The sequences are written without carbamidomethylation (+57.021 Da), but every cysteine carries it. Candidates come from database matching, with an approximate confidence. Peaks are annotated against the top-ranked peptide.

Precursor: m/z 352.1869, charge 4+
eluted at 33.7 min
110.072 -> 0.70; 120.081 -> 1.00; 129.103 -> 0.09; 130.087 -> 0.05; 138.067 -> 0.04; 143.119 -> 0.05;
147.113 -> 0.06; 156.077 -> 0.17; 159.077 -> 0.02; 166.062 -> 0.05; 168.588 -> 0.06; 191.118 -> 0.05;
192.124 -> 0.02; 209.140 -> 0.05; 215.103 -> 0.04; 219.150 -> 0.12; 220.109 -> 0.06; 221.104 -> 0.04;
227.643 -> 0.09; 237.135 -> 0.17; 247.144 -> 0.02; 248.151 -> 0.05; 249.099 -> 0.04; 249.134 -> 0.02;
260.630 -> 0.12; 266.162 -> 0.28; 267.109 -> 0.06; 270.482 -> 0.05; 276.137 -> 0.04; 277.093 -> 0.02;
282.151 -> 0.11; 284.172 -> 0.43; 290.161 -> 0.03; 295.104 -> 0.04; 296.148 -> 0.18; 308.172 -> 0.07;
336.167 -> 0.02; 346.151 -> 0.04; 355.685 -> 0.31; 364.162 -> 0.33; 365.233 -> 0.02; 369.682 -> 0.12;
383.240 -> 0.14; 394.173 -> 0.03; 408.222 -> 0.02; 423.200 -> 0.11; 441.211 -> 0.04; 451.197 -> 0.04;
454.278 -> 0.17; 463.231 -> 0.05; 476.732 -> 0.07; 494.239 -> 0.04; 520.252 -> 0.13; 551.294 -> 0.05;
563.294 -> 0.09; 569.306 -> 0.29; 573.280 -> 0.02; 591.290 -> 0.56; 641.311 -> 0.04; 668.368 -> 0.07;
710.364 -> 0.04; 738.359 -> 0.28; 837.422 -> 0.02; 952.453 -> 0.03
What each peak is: 147.11 y1 +K; 284.17 y2 +H; 383.24 y3 +V; 192.12 y3^2; 454.28 y4 +A; 227.64 y4^2; 569.31 y5 +D; 668.37 y6 +V; 408.22 y7^2 +F; 364.16 b3 +PEH; 463.23 b4 +V; 520.25 b5 +G; 260.63 b5^2; 591.29 b6 +A; 296.15 b6^2; 738.36 b7 +F; 369.68 b7^2; 837.42 b8 +V; 952.45 b9 +D; 476.73 b9^2; 129.10 y1-H2O; 130.09 y1-NH3; 266.16 y2-H2O; 365.23 y3-H2O; 551.29 y5-H2O; 346.15 b3-H2O; 573.28 b6-H2O; 336.17 a3; 563.29 a6; 710.36 a7; 209.14 int HV-CO; 215.10 int VD; 219.15 int FV-CO; 237.14 int HV; 247.14 int FV; 249.10 int EH-H2O; 267.11 int EH; 276.14 int GAF; 308.17 int AVH; 423.20 int EHVG; 110.07 imm H; 120.08 imm F
Best candidate: PEHVGAFVDAVHK
Confidence: very strong, 99%
PTMs: none
Chemical formula: C64H96N18O18
Monoisotopic mass: 1404.7150 Da
Share of listed intensity explained: 82%
Protein match: Uroporphyrinogen decarboxylase (UROD, P06132)
Residues: 347-359
Observed mass: 1404.718 Da
Order not fixed by the main ion series: P1-H3

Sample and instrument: Sample organism: Homo sapiens. Frag. method: HCD.